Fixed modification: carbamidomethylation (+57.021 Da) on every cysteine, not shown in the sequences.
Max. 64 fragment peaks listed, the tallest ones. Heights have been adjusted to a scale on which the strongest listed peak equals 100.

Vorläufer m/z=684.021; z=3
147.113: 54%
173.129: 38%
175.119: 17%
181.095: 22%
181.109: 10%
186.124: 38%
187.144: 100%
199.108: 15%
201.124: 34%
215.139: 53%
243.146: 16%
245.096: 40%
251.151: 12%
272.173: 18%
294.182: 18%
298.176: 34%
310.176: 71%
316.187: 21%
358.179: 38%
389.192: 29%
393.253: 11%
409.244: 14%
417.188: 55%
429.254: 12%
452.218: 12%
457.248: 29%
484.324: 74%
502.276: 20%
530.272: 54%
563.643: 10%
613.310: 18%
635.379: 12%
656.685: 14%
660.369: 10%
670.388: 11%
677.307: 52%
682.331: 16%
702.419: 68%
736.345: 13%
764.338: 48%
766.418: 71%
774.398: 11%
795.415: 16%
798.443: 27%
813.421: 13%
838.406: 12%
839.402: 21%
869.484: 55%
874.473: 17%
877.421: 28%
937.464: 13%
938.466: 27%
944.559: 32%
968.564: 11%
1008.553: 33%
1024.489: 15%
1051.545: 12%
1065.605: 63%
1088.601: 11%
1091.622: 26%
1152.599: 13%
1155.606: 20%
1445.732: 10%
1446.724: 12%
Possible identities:
  EPAHLM(+15.99)SLFGGKPM(+15.99)IVYK [fairly high]
Calculated monoisotopic mass: 2049.0427 Da; Backbone bonds with an ion: 5 of 17; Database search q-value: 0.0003; Protein match: Gelsolin (GSN, A0A8I3P0N3); Location: 620-637
Peak annotations: y1 (147.113), a2 (199.108), int GGK (243.146), y2 (310.176), int PM(+15.99)I (358.179), y3 (409.244), b4-H2O (417.188), int PM(+15.99)IV (457.248), b5-H2O (530.272), b6-H2O (677.307), y6-CH4SO (702.419), b7-H2O (764.338), y6 (766.418), b8-H2O (877.421), y9-CH4SO (944.559), y9 (1008.553), b9-H2O (1024.489), y10-CH4SO (1091.622)

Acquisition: The sample was taken from Canis lupus familiaris. The study asks how in vitro aging (serial passaging) of canine adipose-derived mesenchymal stem cells changes their gene expression and secretome. Conditioned serum-free medium was collected from cells of six donors at passages 3 and 6 and analysed by LC-MS/MS proteomics. Recorded for this sample: strain: adipose-derived mesenchymal stem cells; material: secretome (conditioned culture medium); health: healthy donor; medium: serum-free DMEM low glucose, 48 h; extract: TCA/deoxycholate protein precipitation, trypsin digest. Proteolytic enzyme: trypsin. These spectra were measured on Q Exactive Plus.